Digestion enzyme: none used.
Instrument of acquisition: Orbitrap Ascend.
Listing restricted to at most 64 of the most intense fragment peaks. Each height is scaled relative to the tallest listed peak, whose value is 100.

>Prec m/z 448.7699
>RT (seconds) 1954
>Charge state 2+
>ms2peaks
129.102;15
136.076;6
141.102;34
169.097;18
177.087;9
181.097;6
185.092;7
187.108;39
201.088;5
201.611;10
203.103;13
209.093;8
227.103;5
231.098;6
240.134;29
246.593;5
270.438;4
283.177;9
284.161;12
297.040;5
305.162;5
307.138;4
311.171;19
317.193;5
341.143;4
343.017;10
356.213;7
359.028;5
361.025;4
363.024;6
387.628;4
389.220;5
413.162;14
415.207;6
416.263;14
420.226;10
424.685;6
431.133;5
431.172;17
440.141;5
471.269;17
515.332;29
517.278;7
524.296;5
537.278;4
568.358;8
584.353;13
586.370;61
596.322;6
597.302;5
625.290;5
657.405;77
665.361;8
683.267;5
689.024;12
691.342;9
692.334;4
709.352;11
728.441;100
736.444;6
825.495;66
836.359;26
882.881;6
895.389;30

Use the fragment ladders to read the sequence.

The precursor appears at m/z 448.7699 with charge 2+; its neutral mass is 895.525 Da.

Reading the y ions from the C-terminus, with water plus a proton (19.018) as the start:
y(n) 317.193: +298.175 = residues left unassigned
y(n) 416.263: +99.070 = V
y(n) 515.332: +99.069 = V
y(n) 586.370: +71.038 = A
y(n) 657.405: +71.035 = A
y(n) 728.441: +71.036 = A
y(n) 825.495: +97.054 = P
Beyond the last y ion, up to the whole peptide (MH+): 71.04 = A

Series: b; read from: N-terminus; start: a proton (1.007):
b2 169.097: +168.090 = possibly A + P
b3 240.134: +71.037 = A
b4 311.171: +71.037 = A
b(n) 736.444: +425.273 = residues left unassigned
Delta (MH+ - H2O - last b): 142.08 = perhaps A + A

From b 736.444, y 317.193 and the neutral mass: 156.10 = R

The steps fix APAAAVVR[142.08], where a mass stands for residues that they leave open.

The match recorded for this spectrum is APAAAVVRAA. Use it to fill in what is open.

142.08 = AA (calculated 142.074)
The whole peptide comes to 895.524 Da, against 895.525 measured.

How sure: 0.99
What each peak is: a2 (141.102), b2 (169.097), b3 (240.134), a4 (283.177), b4 (311.171), y3 (317.193), y8-NH3^2 (356.213), y4 (416.263), y5 (515.332), y6 (586.370), y7 (657.405), y8 (728.441), b8 (736.444), y9 (825.495)